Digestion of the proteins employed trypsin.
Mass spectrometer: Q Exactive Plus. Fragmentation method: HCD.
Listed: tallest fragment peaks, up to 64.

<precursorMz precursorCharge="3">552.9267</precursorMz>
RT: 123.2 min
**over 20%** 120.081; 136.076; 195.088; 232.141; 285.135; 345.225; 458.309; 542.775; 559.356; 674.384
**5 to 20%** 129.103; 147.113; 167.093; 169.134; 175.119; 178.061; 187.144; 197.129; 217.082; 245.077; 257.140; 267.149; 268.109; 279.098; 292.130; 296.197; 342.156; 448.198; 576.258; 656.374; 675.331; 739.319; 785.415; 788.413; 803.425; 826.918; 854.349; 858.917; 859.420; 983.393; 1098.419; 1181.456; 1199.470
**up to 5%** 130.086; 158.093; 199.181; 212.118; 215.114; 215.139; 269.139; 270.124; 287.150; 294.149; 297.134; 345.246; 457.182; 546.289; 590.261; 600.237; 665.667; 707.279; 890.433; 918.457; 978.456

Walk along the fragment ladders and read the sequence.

A precursor at m/z 552.9267 with charge 3+ means a neutral mass of 1655.758 Da.

The y ladder begins at 19.018 (water plus a proton) and is read from the C-terminus:
y1 175.119: +156.101 = R
y2 232.141: +57.022 = G
y3 345.225: +113.084 = L/I
y4 458.309: +113.084 = L/I
y5 559.356: +101.047 = T
y6 674.384: +115.028 = D
y7 803.425: +129.041 = E
y8 918.457: +115.032 = D
Difference between MH+ and the last y ion: 738.31 = residues not identified by this step

b ions, from the N-terminus, starting at a proton (1.007):
b2 285.135: +284.128 = a gap (could be F + H, in either order)
b3 448.198: +163.063 = Y
b4 576.258: +128.060 = Q
b5 739.319: +163.061 = Y
b6 854.349: +115.030 = D
b7 983.393: +129.044 = E
b8 1098.419: +115.026 = D
b9 1199.470: +101.051 = T

Reading, N- to C-terminus: (284.128 Da)YQYDEDTLLGR (unresolved stretches are given as masses). L is written for L/I.

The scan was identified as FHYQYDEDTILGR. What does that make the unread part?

284.128 = FH (calculated 284.127)
Whole peptide: calculated 1655.758 Da, measured 1655.758.

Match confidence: 0.99
Peak labels: 120.081 immonium F, 136.076 immonium Y, 158.093 y1-NH3+, 175.119 y1+, 187.144 internal-TI-CO, 197.129 internal-TI-H2O, 215.114 y2-NH3+, 215.139 internal-TI, 217.082 internal-DT, 232.141 y2+, 245.077 internal-DE, 257.140 a2+, 279.098 internal-YD, 285.135 b2+, 292.130 internal-YQ, 345.225 y3+, 448.198 b3+, 458.309 y4+, 559.356 y5+, 576.258 b4+, 600.237 b9++, 656.374 y6-H2O+, 674.384 y6+, 739.319 b5+, 785.415 y7-H2O+, 803.425 y7+, 854.349 b6+, 918.457 y8+, 983.393 b7+, 1098.419 b8+, 1181.456 b9-H2O+, 1199.470 b9+